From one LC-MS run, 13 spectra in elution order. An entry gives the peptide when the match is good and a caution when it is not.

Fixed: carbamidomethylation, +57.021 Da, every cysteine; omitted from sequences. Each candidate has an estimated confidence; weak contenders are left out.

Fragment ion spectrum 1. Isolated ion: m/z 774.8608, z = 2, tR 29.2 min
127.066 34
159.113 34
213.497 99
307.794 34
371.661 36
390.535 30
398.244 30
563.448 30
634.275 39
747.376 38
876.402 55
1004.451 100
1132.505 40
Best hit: SVTEQGAELSNEER (confidence 0.90)
Theoretical neutral mass: 1547.7063 Da; Species: Homo sapiens; Precursor neutral mass: 1547.707 Da; Order not shown by the fragments: S1-E4, G6-A7, S10-R14
Peaks accounted for: 159.113 a2 | 634.275 y5 | 747.376 y6 | 876.402 y7 | 1004.451 y9 | 1132.505 y10

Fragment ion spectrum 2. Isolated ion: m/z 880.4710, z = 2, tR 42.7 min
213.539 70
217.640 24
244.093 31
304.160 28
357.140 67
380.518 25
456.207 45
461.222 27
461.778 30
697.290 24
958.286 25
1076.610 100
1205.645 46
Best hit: [Acetyl]-AENVVEPGPPSAK[Acetyl]RPK (confidence 0.60); [Acetyl]-AENVVEPGPPSAKRPK[Acetyl] (confidence 0.30)
Positional isomers that this scan does not fully resolve.
Species: Homo sapiens; Precursor neutral mass: 1758.927 Da
Peaks accounted for for the leading candidate: 244.093 int(EN) | 357.140 b3 | 456.207 b4 | 461.778 y8²⁺ | 1076.610 y10 | 1205.645 y11

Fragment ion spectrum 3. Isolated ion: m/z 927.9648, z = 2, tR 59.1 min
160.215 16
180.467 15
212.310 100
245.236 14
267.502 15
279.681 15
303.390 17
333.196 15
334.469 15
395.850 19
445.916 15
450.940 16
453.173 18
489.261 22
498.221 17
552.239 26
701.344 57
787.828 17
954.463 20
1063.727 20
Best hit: EGHEVVGVFTVPDK[Acetyl]DGK (confidence 0.60); EGHEVVGVFTVPDKDGK[Acetyl] (confidence 0.30)
Positional isomers that this scan does not fully resolve.
Species: Homo sapiens; Precursor neutral mass: 1853.915 Da
Peaks accounted for for the leading candidate: 453.173 b4 | 489.261 y4 | 498.221 int(PDK[Acetyl]D) | 552.239 b5 | 701.344 y6 | 954.463 b9

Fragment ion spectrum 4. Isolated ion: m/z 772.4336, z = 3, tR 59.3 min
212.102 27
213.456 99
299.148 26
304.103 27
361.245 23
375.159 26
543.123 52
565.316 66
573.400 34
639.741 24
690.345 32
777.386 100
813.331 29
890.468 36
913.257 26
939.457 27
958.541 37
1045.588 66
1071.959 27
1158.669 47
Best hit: KVAGMAKPNM[Oxidation]IISVNGDVITIK (confidence 0.35); KVAGM[Oxidation]AKPNMIISVNGDVITIK (confidence 0.25)
Positional isomers that this scan does not fully resolve.
Precursor neutral mass: 2314.279 Da
Peaks accounted for for the leading candidate: 361.245 y3 | 573.400 y5 | 958.541 y9 | 1045.588 y10 | 1158.669 y11

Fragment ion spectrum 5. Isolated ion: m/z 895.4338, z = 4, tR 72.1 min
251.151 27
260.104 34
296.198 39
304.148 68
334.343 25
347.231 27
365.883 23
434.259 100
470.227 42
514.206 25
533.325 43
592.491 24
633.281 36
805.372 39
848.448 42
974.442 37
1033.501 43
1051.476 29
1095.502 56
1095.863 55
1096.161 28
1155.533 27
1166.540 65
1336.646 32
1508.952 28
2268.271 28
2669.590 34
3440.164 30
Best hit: VPVPEDKYTAQVDAEEKEDVK[Acetyl]SCAEWVSLSK (confidence 0.80)
Precursor neutral mass: 3577.706 Da
Peaks accounted for: 296.198 b3 | 347.231 y3 | 434.259 y4 | 533.325 y5 | 633.281 int(PEDKY) | 848.448 y7 | 1033.501 y17²⁺ | 1166.540 y10 | 1336.646 y11

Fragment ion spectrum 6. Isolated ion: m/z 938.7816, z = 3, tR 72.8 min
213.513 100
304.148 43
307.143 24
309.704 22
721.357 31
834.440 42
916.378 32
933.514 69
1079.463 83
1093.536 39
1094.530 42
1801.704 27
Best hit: IDAHLNK[Acetyl]VCPTTETIYNDEFYTK (confidence 0.60)
Precursor neutral mass: 2813.323 Da
Peaks accounted for: 834.440 b7 | 933.514 b8 | 1079.463 y8 | 1093.536 b9 | 1094.530 b9 M+1

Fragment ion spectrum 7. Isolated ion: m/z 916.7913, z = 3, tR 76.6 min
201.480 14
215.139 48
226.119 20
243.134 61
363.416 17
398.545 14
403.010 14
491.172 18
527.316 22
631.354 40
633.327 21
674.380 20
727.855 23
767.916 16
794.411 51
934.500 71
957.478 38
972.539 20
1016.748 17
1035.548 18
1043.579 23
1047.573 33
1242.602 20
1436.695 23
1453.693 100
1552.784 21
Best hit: IEYDTFGELKVPNDK[Acetyl]YYGAQTVR (confidence 0.90)
Theoretical neutral mass: 2747.3443 Da; Species: Homo sapiens; Precursor neutral mass: 2747.352 Da; Order not shown by the fragments: I1-E2, Y3-K10, P12-N13, D14-K15, G18-R23
Peaks accounted for: 215.139 a2 | 243.134 b2 | 631.354 y6 | 794.411 y7 | 957.478 y8 | 1242.602 y10 | 1436.695 y12-NH3 | 1453.693 y12 | 1552.784 y13

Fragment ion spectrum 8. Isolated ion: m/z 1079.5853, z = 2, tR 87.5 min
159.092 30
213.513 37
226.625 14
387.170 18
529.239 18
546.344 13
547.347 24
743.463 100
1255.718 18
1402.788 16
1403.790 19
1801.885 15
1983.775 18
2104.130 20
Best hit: AAWEAGK[Acetyl]FGNEVIPVTVTVK (confidence 0.90)
Theoretical neutral mass: 2157.1470 Da; Species: Homo sapiens; Precursor neutral mass: 2157.156 Da; Order not shown by the fragments: A1-A5, G6-K7, G9-I13, P14-V15, T16-K20
Peaks accounted for: 159.092 immonium W | 529.239 b5 | 547.347 y5 | 743.463 y7 | 1255.718 y12 | 1402.788 y13 | 1403.790 y13 M+1

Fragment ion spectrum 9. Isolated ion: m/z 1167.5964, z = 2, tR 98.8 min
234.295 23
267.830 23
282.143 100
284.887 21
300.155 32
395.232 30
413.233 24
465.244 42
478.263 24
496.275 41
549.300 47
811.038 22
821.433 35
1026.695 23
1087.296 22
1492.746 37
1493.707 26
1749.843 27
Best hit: EK[Acetyl]LTAASVGVQGSGWGWLGFNK (confidence 0.80); [Acetyl]-EKLTAASVGVQGSGWGWLGFNK (confidence 0.05)
Positional isomers that this scan does not fully resolve.
Species: Homo sapiens; Precursor neutral mass: 2333.178 Da
Peaks accounted for for the leading candidate: 282.143 b2-H2O | 300.155 b2 | 395.232 b3-H2O | 413.233 b3 | 465.244 y4 | 496.275 b4-H2O | 821.433 y7 | 1492.746 y14 | 1749.843 y17

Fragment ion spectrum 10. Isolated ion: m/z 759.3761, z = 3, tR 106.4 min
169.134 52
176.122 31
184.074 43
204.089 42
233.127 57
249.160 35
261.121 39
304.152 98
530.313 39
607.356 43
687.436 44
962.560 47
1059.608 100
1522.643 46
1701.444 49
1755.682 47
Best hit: YEEENFYLEPYLK[Acetyl]EVIR (confidence 0.60)
Precursor neutral mass: 2275.106 Da
Peaks accounted for: 530.313 y8²⁺ | 962.560 y7 | 1059.608 y8

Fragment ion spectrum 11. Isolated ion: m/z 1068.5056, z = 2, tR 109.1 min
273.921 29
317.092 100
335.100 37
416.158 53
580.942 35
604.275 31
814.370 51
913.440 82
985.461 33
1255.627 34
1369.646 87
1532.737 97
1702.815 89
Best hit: CSSVK[Acetyl]YDVEIVEEYFAR (confidence 0.90)
Theoretical neutral mass: 2134.9881 Da; Species: Homo sapiens; Precursor neutral mass: 2134.997 Da; Order not shown by the fragments: C1-S3, D7-I10, E12-R17
Peaks accounted for: 317.092 b3-H2O | 335.100 b3 | 416.158 b4-H2O | 604.275 b5 | 814.370 y6 | 913.440 y7 | 1369.646 y11 | 1532.737 y12 | 1702.815 y13

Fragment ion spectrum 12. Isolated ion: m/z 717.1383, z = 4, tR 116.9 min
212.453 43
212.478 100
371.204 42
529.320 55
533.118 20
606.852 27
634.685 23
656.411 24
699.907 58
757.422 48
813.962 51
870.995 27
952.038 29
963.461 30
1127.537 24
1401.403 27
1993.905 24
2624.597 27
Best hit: NDIQHAGVQYILDSVISALLADPTRR (confidence 0.60)
Precursor neutral mass: 2864.524 Da
Peaks accounted for: 529.320 y4 | 606.852 y11²⁺ | 699.907 y13²⁺ | 757.422 y14²⁺ | 813.962 y15²⁺ | 952.038 y17²⁺ | 963.461 b9

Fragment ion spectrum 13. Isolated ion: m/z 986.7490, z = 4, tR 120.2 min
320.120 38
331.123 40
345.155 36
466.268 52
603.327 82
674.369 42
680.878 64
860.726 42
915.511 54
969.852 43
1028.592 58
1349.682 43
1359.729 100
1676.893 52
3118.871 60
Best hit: DGTGYTGWAGIAVLYLHLYDVFGDPAYLQLAHGYVK (confidence 0.60)
Precursor neutral mass: 3942.967 Da
Peaks accounted for: 331.123 b4 | 345.155 int(TGW) | 466.268 y4 | 603.327 y5 | 674.369 y6 | 915.511 y8 | 1028.592 y9 | 1359.729 y12

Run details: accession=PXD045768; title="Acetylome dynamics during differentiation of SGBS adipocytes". The sample analysed here came from Homo sapiens. Conditions of this sample: strain: SGBS; material: differentiating adipocytes (cells); treatment: adipogenic differentiation; extract: acetyl-lysine immunoaffinity enriched peptides. Enzyme used for proteolysis: trypsin. Spectrometer: Q Exactive HF.